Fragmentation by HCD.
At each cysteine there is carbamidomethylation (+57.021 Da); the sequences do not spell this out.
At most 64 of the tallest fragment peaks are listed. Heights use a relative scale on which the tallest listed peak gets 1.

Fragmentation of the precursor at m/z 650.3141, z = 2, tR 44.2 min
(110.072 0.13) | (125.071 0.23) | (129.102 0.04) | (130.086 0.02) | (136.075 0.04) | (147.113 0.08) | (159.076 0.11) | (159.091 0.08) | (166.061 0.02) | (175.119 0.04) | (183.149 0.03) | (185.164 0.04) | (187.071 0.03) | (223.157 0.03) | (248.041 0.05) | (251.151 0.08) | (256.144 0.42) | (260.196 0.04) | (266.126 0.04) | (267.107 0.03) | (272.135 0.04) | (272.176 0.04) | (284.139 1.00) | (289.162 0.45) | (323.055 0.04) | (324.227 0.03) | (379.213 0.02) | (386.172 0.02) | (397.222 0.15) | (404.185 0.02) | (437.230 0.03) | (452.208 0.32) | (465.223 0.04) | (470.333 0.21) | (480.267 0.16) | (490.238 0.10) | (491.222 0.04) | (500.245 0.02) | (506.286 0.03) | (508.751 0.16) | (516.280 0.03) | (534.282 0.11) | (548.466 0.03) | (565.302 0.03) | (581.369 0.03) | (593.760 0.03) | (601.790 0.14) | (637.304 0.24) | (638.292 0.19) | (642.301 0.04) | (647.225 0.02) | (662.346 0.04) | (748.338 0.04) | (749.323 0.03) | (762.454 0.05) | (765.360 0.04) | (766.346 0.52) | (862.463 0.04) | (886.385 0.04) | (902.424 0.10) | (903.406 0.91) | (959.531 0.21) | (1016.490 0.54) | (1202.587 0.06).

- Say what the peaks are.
    175.119 y1
  289.162 y2
  404.185 y3
  491.222 y4
  638.292 y5
  766.346 y6
  903.406 y7
  452.208 y7++
  1016.490 y8
  508.751 y8++
  601.790 y9++
  284.139 b2
  397.222 b3
  534.282 b4
  662.346 b5
  272.135 y2-NH3
  748.338 y6-H2O
  749.323 y6-NH3
  886.385 y7-NH3
  266.126 b2-H2O
  379.213 b3-H2O
  256.144 a2
  506.286 a4
  223.157 internal-IH-CO
  251.151 internal-IH
  437.230 internal-WIH
  110.072 imm. H
  159.091 imm. W

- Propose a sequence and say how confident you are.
  PWIHQFSN[Deamidated]NR, 0.99

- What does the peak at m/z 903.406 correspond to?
  The ion y7 accounts for m/z 903.406: the last 7 residues (HQFSNNR), charge 1+.

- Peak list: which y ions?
  y1, y2, y3, y4, y5, y6, y7, y8 and y9.

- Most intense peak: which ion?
  Assignment for m/z 284.139: b2, i.e. the first 2 residues (PW), charge 1+.